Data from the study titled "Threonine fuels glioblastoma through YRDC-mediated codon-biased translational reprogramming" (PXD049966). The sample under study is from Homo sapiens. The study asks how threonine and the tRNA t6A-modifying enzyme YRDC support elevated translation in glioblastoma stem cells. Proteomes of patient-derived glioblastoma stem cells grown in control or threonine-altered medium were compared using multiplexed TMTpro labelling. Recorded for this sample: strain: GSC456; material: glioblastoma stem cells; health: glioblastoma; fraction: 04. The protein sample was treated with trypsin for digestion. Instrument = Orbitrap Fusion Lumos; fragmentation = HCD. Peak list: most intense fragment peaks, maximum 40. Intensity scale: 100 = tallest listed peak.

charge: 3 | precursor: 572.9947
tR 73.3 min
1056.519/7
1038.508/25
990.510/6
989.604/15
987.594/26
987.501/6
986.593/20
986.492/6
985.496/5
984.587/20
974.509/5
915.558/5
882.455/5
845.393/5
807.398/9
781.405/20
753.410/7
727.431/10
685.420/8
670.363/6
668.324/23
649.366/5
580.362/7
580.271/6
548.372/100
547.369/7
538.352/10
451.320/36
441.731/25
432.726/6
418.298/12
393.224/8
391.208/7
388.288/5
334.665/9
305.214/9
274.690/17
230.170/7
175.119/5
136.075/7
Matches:
1) (+304.21)-M(+15.99)TDLTSSIPK(+304.21) (confident)
Molecular formula: C62[13C]14H131N13[15N]4O24S | Error: -0.1 ppm | Share of listed intensity explained: 47% | Backbone bonds with an ion: 6 of 9 | Protein's organism: Homo sapiens | Observed mass: 1715.962 Da
Peak identities: 274.690: y2^2, 305.214: intact tag, 451.320: y1, 548.372: y2, 668.324: b3, 753.410: a4, 781.405: b4, 882.455: b5, 1038.508: b7-H2O, 1056.519: b7